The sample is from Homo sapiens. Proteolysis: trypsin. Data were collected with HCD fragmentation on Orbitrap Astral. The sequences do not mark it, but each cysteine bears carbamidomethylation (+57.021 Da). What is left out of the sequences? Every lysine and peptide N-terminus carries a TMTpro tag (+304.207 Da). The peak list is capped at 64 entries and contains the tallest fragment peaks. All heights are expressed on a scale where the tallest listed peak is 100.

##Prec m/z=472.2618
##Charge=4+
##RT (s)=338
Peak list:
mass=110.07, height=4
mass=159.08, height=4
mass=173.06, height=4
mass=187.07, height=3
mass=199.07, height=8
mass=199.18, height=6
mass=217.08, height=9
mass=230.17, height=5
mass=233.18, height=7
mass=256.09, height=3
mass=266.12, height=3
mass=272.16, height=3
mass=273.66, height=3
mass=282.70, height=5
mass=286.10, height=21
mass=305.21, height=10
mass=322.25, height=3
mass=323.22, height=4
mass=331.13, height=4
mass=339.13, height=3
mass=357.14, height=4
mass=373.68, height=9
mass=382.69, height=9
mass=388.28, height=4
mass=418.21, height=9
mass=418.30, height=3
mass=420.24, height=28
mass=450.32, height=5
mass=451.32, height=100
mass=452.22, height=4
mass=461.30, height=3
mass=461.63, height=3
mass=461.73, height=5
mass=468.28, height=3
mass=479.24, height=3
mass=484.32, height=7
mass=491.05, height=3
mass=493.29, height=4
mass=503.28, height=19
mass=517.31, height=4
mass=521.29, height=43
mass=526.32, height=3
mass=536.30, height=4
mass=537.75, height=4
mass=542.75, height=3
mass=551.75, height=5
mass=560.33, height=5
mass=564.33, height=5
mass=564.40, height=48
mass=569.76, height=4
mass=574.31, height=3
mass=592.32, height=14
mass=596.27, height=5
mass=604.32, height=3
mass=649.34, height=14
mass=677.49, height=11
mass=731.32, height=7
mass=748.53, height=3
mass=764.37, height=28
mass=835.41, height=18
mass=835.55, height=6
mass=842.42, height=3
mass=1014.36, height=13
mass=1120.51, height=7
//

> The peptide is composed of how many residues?
Residue count: 13.

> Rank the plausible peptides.
DTAGDASESALLK (high)

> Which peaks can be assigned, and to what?
451.32 y1, 564.40 y2, 282.70 y2(2+), 677.49 y3, 748.53 y4, 835.55 y5, 526.32 y7(2+), 420.24 b1, 521.29 b2, 592.32 b3, 649.34 b4, 764.37 b5, 835.41 b6, 503.28 b2-H2O, 574.31 b3-H2O, 1120.51 b9-H2O, 493.29 a2, 564.33 a3, 159.08 internal-AS, 173.06 internal-GD, 187.07 internal-DA, 199.07 internal-SE-H2O, 217.08 internal-SE, 305.21 whole tag

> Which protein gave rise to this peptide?
Sodium/potassium-transporting ATPase subunit alpha-2 (ATP1A2, P50993), residues 444 to 456.

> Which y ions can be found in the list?
y1, y2, y3, y4, y5 and y7.